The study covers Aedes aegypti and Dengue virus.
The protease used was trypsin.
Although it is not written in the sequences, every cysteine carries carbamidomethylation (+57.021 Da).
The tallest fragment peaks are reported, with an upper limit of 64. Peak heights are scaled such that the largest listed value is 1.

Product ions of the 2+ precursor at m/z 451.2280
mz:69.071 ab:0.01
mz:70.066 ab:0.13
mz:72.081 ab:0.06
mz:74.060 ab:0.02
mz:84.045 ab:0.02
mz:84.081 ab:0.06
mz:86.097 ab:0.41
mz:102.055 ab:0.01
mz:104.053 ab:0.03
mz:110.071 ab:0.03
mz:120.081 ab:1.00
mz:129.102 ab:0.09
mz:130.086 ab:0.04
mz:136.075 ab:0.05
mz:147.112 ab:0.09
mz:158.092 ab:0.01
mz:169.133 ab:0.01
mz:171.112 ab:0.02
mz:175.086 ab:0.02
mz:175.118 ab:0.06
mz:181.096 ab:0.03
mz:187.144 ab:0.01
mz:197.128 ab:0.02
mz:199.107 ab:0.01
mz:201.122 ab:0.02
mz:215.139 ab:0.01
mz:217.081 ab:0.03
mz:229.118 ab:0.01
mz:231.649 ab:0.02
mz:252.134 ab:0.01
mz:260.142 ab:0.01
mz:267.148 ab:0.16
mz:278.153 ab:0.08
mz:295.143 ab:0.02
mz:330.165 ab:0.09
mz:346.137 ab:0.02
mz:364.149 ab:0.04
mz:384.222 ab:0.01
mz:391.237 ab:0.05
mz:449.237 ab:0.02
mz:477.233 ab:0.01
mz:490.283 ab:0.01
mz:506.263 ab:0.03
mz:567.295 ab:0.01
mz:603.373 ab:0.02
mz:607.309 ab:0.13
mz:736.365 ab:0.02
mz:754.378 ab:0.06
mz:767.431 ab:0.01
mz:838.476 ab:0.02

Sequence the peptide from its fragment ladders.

For the precursor at m/z 451.2280 in charge state 2+, the neutral mass is 900.441 Da.

y series, read from the C-terminus, beginning at water plus a proton (19.018):
y1 147.112: +128.094 = K
y2 278.153: +131.041 = M
y3 391.237: +113.084 = L/I
y4 506.263: +115.026 = D
y5 607.309: +101.046 = T
y6 754.378: +147.069 = F
Last y -> MH+ (whole peptide): 147.07 = F

The peptide FFTDLMK is the match, with a theoretical mass of 900.442 Da. The mass differences alone cannot distinguish L from I.

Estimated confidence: 0.98
Peaks accounted for:
immonium T	74.060
immonium K-NH3	84.081
immonium L/I	86.097
immonium M	104.053
immonium F	120.081
y1-H2O	129.102
y1-NH3	130.086
y1	147.112
internal DL-CO	201.122
internal TD	217.081
internal DL	229.118
y2-H2O	260.142
a2	267.148
y2	278.153
b2	295.143
internal TDL	330.165
internal FTD-H2O	346.137
internal FTD	364.149
y3	391.237
internal FTDL	477.233
y4	506.263
y5	607.309
y6-H2O	736.365
y6	754.378